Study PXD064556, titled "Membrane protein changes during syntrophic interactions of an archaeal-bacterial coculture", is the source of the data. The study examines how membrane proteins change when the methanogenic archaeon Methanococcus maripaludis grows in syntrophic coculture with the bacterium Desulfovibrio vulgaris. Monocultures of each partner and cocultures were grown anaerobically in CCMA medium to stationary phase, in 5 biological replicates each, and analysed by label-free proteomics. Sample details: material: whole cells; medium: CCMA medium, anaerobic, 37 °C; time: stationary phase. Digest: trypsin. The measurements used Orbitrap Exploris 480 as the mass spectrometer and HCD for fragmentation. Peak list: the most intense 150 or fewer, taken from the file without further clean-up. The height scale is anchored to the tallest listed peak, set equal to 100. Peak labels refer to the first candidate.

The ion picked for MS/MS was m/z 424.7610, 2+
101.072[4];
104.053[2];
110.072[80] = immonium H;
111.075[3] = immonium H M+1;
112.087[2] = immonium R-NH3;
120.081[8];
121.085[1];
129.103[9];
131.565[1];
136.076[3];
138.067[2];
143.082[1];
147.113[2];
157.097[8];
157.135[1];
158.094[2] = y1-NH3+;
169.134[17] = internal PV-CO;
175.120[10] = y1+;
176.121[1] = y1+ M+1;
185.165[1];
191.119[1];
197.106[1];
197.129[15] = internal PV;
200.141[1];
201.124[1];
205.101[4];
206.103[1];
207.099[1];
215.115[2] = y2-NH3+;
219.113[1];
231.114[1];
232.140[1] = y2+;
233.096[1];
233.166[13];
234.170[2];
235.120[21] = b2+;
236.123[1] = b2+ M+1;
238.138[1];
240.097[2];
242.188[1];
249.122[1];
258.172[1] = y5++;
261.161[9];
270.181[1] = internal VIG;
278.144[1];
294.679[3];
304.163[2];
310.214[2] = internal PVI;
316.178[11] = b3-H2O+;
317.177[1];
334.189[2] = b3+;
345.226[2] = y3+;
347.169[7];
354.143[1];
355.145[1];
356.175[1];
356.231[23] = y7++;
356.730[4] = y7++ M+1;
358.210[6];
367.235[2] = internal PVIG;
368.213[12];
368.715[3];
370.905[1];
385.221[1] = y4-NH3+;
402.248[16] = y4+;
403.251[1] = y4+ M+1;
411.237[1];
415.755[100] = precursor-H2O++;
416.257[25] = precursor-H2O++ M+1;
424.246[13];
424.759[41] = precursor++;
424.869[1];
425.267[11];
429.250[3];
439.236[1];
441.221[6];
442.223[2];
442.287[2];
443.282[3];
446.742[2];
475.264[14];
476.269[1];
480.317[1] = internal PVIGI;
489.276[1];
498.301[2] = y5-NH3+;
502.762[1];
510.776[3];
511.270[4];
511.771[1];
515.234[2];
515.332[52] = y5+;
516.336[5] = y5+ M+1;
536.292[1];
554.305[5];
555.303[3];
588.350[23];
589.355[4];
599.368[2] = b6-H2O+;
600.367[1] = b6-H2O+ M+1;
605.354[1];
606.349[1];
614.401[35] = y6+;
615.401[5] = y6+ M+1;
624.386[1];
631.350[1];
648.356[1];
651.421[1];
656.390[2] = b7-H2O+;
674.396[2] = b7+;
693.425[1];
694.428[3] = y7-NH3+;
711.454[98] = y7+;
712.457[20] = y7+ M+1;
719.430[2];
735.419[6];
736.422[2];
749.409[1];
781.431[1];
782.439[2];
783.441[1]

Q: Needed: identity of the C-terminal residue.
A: The residue is arginine (R).

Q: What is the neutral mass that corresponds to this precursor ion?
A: 847.507 Da [(m/z − 1.00728) × 2].

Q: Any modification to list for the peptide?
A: Negative.

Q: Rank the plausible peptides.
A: HPVIGIGR, 99%